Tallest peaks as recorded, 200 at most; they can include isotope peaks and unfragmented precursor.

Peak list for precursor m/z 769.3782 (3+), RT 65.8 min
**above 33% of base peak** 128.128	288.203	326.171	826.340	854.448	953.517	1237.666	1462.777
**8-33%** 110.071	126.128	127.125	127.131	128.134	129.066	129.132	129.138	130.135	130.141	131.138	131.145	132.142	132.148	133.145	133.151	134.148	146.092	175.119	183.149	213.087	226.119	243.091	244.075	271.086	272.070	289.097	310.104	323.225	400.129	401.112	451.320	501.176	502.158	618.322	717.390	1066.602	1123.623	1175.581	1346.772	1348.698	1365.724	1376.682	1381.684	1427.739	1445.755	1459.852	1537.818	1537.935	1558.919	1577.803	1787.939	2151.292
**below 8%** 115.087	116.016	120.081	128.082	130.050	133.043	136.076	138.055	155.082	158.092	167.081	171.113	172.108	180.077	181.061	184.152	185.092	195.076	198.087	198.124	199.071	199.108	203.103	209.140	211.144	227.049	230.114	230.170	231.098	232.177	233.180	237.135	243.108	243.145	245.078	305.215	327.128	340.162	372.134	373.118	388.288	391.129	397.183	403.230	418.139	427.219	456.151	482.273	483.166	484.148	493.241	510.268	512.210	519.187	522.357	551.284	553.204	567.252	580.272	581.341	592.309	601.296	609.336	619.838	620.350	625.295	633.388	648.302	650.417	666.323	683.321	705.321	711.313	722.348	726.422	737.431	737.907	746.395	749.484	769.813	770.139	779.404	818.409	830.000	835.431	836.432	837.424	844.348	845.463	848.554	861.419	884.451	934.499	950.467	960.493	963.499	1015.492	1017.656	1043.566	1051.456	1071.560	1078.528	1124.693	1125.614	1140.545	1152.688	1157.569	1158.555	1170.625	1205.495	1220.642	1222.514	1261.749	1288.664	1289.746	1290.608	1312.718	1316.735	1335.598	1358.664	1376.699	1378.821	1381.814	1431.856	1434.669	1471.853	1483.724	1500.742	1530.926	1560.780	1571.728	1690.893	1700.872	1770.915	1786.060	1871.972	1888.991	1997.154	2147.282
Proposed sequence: QC(cam)ETPLDPQNGIVHVNTDIR
ID confidence: 99%
Lower-ranked matches: nothing close
Formula: C96H156N30O34S
Mass error: +0.3 ppm
Explained intensity: 73%
Bonds covered: 17 of 19
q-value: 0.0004
Precursor neutral mass: 2305.113 Da
Stretches of unproven order: Q1-C2, N16-T17
Fragment matches: 175.12 (y1), 288.20 (y2), 403.23 (y3), 618.32 (y5), 717.39 (y6), 854.45 (y7), 953.52 (y8), 1066.60 (y9), 1123.62 (y10), 1237.67 (y11), 1365.72 (y12), 1462.78 (y13), 1577.80 (y14), 1690.89 (y15), 1787.94 (y16), 1888.99 (y17), 289.10 (b2), 418.14 (b3), 519.19 (b4), 844.35 (b7), 158.09 (y1-NH3), 601.30 (y5-NH3), 836.43 (y7-H2O), 837.42 (y7-NH3), 1220.64 (y11-NH3), 1348.70 (y12-NH3), 1445.76 (y13-NH3), 1560.78 (y14-NH3), 1770.92 (y16-NH3), 1871.97 (y17-NH3), 271.09 (b2-H2O), 272.07 (b2-NH3), 400.13 (b3-H2O), 401.11 (b3-NH3), 501.18 (b4-H2O), 502.16 (b4-NH3), 711.31 (b6-H2O), 826.34 (b7-H2O), 1051.46 (b9-H2O), 1222.51 (b11-H2O), 1335.60 (b12-H2O), 1434.67 (b13-H2O), 1571.73 (b14-H2O), 171.11 (internal GI), 183.15 (internal PL-CO), 185.09 (internal DP-CO), 198.12 (internal PQ-CO), 199.11 (internal TP), 203.10 (internal ET-CO), 209.14 (internal VH-CO), 211.14 (internal PL), 213.09 (internal DP), 226.12 (internal PQ), 231.10 (internal ET), 237.14 (internal VH), 243.11 (internal QN), 326.17 (internal PLD), 340.16 (internal PQN), 373.12 (internal C(cam)ET-H2O), 391.13 (internal C(cam)ET), 397.18 (internal PQNG), 427.22 (internal TPLD), 510.27 (internal PQNGI), 551.28 (internal PLDPQ), 609.34 (internal PQNGIV), 110.07 (Imm-H), 133.04 (Imm-C(cam)), 126.13 (tag reporter), 127.13 (tag reporter), 127.13 (tag reporter), 128.13 (tag reporter), 128.13 (tag reporter), 129.13 (tag reporter), 129.14 (tag reporter), 130.14 (tag reporter), 130.14 (tag reporter), 131.14 (tag reporter), 131.15 (tag reporter), 132.14 (tag reporter), 132.15 (tag reporter), 133.15 (tag reporter), 133.15 (tag reporter), 134.15 (tag reporter), 184.15 (internal PL-CO iso1)

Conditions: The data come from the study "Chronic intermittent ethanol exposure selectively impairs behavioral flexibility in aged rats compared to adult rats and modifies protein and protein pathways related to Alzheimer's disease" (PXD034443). The origin of the sample is Rattus norvegicus. The sample: material: hippocampus; time: young adult (8 weeks old at start); tmt mix: ethanol gavage and water gavage rats; fraction: 6. The digest was prepared with trypsin. What were the spectra measured on? Q Exactive HF.